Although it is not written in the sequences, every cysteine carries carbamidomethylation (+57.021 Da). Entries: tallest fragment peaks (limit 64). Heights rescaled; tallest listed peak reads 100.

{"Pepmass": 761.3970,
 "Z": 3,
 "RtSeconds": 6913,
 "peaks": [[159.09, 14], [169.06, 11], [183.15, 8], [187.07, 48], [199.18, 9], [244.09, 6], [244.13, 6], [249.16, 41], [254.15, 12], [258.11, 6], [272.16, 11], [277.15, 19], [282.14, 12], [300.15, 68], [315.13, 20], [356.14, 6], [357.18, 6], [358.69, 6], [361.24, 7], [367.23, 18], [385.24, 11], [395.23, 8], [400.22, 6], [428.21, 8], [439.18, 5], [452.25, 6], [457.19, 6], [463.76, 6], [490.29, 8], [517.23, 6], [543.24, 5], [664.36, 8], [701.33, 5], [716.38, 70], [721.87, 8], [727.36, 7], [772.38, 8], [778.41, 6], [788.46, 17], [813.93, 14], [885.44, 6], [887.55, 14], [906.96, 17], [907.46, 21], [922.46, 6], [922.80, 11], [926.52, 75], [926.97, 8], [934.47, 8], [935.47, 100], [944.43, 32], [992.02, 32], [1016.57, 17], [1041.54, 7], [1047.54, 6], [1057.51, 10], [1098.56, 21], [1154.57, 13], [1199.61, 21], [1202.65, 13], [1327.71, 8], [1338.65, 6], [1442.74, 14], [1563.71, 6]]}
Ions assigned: b2-H2O 169.06 | b2 187.07 | int(GGE) 244.09 | int(DK) 244.13 | int(GEA) 258.11 | a3 272.16 | b3-H2O 282.14 | b3 300.15 | int(GGEA) 315.13 | int(PEE) 356.14 | int(IGGE) 357.18 | y6++ 358.69 | y3 361.24 | b4-H2O 395.23 | b5-H2O 452.25 | int(PEET) 457.19 | y8++ 463.76 | y4 490.29 | y12++ 664.36 | y6 716.38 | y13++ 721.87 | b8 727.36 | y14++ 778.41 | y15++ 813.93 | y17++ 906.96 | y17++ M+1 907.46 | y8 926.52 | y18-NH3++ 926.97 | y18++ 935.47 | y19++ 992.02 | y9 1041.54 | y10 1098.56 | y11 1199.61 | y12 1327.71 | b14-H2O 1338.65 | y13 1442.74
Candidate: EGLIGGEAIDKTGDPLPEETLK 99%
PTMs: none | Calculated mass: 2281.1689 Da | Explained intensity: 67% | Bonds covered: 15 of 21 | Taxon: Aquifex aeolicus | Precursor neutral mass: 2281.169 Da

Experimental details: The sample analysed here came from Aquifex aeolicus. enzyme=trypsin. Data were collected with HCD fragmentation on Q Exactive.